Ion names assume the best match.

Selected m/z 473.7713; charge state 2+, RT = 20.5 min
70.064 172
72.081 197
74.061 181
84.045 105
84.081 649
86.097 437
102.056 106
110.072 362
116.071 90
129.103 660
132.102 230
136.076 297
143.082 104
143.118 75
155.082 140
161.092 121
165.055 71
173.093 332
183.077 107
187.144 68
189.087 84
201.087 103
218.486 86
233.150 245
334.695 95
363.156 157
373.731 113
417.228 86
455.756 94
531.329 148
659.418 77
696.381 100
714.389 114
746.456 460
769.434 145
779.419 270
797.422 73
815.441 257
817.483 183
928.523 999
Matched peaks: y1 = 132.102 | y2 = 233.150 | y5 = 531.329 | y6 = 659.418 | y7 = 746.456 | y7(2+) = 373.731 | y8 = 817.483 | b2 = 201.087 | b7 = 714.389 | b8 = 815.441 | b2-H2O = 183.077 | b7-H2O = 696.381 | b8-H2O = 797.422 | a1 = 102.056 | a2 = 173.093 | imm. T = 74.061 | imm. E-H2O = 84.045 | imm. K-NH3 = 84.081 | imm. L/I = 86.097
Peptide candidates:
* EASKRAATL: 99%
Calculated mass: 945.5243 Da | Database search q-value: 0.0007 | From protein: Structural maintenance of chromosomes protein 1A (SMC1A, Q14683) | Location: 381-389 | Measured neutral mass: 945.528 Da | Order taken from the database: R5-A7

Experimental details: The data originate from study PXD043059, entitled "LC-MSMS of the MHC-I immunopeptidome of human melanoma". Sample from Homo sapiens. Tissue or cell lysis in CHAPS buffer, MHC I immunoprecipitation with W6/32 antibody beads, acid elution, C18 stage-tip peptide isolation; nanoLC-MS/MS on Orbitrap (Q Exactive HF / HF-X), positive mode, data-dependent acquisition. The peptides went into the measurement without being digested by a protease.